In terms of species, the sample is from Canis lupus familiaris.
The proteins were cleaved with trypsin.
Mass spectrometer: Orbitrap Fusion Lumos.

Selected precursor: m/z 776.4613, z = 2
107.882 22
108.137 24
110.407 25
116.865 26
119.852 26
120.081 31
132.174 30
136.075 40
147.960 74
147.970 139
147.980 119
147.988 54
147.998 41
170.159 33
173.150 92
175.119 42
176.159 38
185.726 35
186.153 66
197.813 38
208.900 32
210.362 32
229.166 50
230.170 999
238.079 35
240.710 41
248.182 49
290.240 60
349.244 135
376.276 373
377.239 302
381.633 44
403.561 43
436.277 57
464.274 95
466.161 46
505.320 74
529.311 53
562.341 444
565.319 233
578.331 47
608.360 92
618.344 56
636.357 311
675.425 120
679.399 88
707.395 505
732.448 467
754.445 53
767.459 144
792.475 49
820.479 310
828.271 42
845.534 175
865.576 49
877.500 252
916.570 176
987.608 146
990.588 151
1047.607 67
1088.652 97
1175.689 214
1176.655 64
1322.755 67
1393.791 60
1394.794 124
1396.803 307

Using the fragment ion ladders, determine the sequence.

Precursor m/z 776.4613 at 2+ works out to 1550.908 Da neutral mass.

Series: y; read from: C-terminus; start: water plus a proton (19.018):
y1 376.276: +357.258 = K(+229.16)
y2 505.320: +129.044 = E
y3 562.341: +57.021 = G
y4 675.425: +113.084 = L/I
y5 732.448: +57.023 = G
y6 845.534: +113.086 = L/I
y7 916.570: +71.036 = A
y8 987.608: +71.038 = A
y9 1088.652: +101.044 = T
y10 1175.689: +87.037 = S
Gap between the last y ion and the whole peptide (MH+): 376.23 = F with the terminal +229.16

b ladder, read from the N-terminal end, beginning with a proton (1.007):
b1 377.239: +376.232 = F with the terminal +229.16
b2 464.274: +87.035 = S
b3 565.319: +101.045 = T
b4 636.357: +71.038 = A
b5 707.395: +71.038 = A
b6 820.479: +113.084 = L/I
b7 877.500: +57.021 = G
b8 990.588: +113.088 = L/I
b9 1047.607: +57.019 = G
b10 1176.655: +129.048 = E
Whole peptide (MH+, less water) minus the last b ion: 357.25 = K(+229.16)

Sequence matched: [+229.1629]-FSTAALGLGEK[+229.1629] (theoretical mass 1550.907 Da). The mass differences alone cannot distinguish L from I.

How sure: 99%
Explained peaks:
120.081,imm(F)
230.170,intact tag
349.244,a1
376.276,y1
377.239,b1
436.277,a2
464.274,b2
505.320,y2
562.341,y3
565.319,b3
608.360,a4
618.344,b4-H2O
636.357,b4
675.425,y4
679.399,a5
707.395,b5
732.448,y5
767.459,prec-H2O++
820.479,b6
845.534,y6
877.500,b7
916.570,y7
987.608,y8
990.588,b8
1047.607,b9
1088.652,y9
1175.689,y10
1176.655,b10